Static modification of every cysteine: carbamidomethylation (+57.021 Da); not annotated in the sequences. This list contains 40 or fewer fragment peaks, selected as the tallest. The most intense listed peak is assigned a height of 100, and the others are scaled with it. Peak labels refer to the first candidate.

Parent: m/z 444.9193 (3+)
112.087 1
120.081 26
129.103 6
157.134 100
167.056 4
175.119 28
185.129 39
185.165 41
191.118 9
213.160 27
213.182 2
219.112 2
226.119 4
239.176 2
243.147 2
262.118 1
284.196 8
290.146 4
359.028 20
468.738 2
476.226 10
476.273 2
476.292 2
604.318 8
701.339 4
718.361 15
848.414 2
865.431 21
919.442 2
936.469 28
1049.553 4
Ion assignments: {"immonium R-17": 112.087, "immonium F": 120.081, "a2": 157.134, "y1": 175.119, "b2": 185.129, "int(LV-28)": 185.165, "int(AF-28)": 191.118, "int(LV)": 213.160, "int(AF)": 219.112, "int(NK)": 243.147, "int(FN)": 262.118, "b3": 284.196, "y2": 290.146, "y7^2": 468.738, "y3": 476.226, "y4": 604.318, "y5-17": 701.339, "y5": 718.361, "y6": 865.431, "y7-17": 919.442, "y7": 936.469, "y8": 1049.553}
Putative peptide: ALVLAFNKWDR (0.99)
Calculated monoisotopic mass: 1331.7350 Da
Mass error: +0.8 ppm
Bonds covered: 9 of 10
Observed mass: 1331.736 Da
Residues whose order the peaks leave open: A1-L2

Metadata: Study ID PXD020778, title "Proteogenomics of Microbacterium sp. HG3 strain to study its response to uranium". The origin of the sample is Microbacterium sp. The protease used was trypsin. Instrument used: Q Exactive HF.